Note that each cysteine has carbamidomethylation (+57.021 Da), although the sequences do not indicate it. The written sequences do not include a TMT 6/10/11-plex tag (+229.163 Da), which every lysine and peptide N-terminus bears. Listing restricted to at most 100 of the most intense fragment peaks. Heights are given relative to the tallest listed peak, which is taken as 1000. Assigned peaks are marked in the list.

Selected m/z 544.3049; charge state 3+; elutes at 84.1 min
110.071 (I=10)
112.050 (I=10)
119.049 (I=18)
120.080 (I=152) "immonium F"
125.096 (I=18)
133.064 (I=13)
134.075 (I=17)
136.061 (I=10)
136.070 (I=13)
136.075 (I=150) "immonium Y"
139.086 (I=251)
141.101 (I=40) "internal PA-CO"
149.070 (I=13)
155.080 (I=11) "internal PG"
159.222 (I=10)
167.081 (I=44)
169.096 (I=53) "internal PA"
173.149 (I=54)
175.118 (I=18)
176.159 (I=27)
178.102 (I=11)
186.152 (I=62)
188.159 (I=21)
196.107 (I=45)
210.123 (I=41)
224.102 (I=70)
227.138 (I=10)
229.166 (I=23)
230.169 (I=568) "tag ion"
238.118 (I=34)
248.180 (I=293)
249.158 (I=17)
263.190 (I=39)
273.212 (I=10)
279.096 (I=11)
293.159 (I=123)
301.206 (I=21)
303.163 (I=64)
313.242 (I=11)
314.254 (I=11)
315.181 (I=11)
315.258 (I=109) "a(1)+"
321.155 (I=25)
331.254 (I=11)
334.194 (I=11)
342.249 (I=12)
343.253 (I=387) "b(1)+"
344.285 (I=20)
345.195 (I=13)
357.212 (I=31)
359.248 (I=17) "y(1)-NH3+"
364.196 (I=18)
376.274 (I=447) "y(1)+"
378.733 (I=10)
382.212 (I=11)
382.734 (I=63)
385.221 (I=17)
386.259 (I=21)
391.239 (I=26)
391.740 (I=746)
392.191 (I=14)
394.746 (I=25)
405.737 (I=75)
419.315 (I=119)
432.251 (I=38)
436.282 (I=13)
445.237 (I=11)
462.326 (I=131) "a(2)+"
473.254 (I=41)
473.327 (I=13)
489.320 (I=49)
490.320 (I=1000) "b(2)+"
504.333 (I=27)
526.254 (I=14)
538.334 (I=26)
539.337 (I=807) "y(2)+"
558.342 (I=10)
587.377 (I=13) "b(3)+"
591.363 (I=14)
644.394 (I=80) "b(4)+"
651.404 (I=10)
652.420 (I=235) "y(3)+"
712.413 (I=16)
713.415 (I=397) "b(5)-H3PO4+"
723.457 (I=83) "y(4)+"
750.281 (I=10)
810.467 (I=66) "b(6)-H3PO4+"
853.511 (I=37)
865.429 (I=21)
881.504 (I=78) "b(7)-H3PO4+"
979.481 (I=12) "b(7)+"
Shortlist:
- LFPGS[+79.9663]PAIYK (0.99)
Precursor error: -0.5 ppm | Matched intensity: 61% | Observed mass: 1629.893 Da

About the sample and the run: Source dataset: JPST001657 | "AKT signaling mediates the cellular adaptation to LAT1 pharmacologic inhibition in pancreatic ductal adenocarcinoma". Organism(s): Homo sapiens. Proteins were subjected to digestion with trypsin. The instrument in this experiment was Q Exactive.